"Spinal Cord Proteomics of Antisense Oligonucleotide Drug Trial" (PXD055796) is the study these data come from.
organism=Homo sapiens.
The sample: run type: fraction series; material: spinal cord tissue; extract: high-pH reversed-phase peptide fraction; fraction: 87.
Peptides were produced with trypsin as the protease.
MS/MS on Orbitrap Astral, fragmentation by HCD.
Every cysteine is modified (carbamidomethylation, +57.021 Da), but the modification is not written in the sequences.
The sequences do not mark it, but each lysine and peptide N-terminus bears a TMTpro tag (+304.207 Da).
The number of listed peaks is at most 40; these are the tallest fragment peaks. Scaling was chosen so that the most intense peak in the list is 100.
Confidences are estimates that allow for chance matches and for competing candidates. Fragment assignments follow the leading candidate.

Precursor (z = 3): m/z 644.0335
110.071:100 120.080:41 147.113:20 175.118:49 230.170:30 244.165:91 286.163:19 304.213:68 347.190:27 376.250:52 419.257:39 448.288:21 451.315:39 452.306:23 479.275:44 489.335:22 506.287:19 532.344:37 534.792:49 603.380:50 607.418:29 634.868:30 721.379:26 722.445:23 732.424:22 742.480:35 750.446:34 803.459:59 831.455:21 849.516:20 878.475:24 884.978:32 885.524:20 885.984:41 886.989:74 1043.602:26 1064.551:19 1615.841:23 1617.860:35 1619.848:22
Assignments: y1 +R at 175.118 | y2 +K at 607.418 | y2++ at 304.213 | y3 +D at 722.445 | y9++ at 721.379 | b1 +A at 376.250 | b2 +I at 489.335 | b3 +N at 603.380 | b4 +F at 750.446 | b5 +V at 849.516 | y6-NH3 at 1064.551 | imm(F) at 120.080
Matches:
- AINFVTEEDKR - firm
Elemental formula: C73[13C]14H142N18[15N]4O26
Calculated mass: 1929.0817 Da
Cleavages seen: 8 of 10
Source protein: Eukaryotic initiation factor 4A-II (EIF4A2, Q14240)
Taxon: Homo sapiens
Cleavage: one end was not made by the enzyme